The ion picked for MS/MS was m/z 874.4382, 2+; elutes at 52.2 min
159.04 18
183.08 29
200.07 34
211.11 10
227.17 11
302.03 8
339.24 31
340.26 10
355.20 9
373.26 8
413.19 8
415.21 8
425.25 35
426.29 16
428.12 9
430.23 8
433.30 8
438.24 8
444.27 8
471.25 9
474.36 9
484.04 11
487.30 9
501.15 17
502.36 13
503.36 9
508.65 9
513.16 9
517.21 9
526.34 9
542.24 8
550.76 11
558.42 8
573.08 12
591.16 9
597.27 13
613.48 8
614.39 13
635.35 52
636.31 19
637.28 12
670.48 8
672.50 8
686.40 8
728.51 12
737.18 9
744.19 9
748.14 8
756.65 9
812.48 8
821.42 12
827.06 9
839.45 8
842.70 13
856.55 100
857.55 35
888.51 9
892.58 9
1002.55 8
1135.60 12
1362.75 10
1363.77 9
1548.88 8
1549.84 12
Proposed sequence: AQWDIIEAWPIKYD - secure
PTMs: none
Molecular formula: C84H118N18O23
Calculated mass: 1746.8617 Da
Bonds covered: 8 of 13
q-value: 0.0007
Protein: Phage tail region protein (Ccel_1502, B8I228)
Residues: 107-120
Organism: Ruminiclostridium cellulolyticum
Neutral mass: 1746.862 Da
Termini: one end was not made by the enzyme
Ion assignments: 159.04 imm(W); 183.08 b2-NH3; 200.07 b2; 425.25 y3; 501.15 b4; 597.27 b5-NH3; 614.39 b5; 635.35 y5; 636.31 y5 iso1; 821.42 y6; 839.45 b7-NH3; 856.55 b7; 857.55 b7 iso1; 892.58 y7; 1362.75 y11; 1363.77 y11 iso1; 1548.88 y12

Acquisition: Conditions of this sample: organism: Ruminiclostridium cellulolyticum + Desulfovibrio vulgaris + Methanospirillum hungatei + Methanosaeta concilii; strain: H10 + Hildenborough + JF-1 + GP6; material: cells (quad-culture cell pellet); medium: modified VM medium with 10 g/L cellulose. Digestion: trypsin. Instrument used: LTQ Orbitrap Elite. Fragmentation used: HCD. Fragment m/z values are accurate only to about 0.5.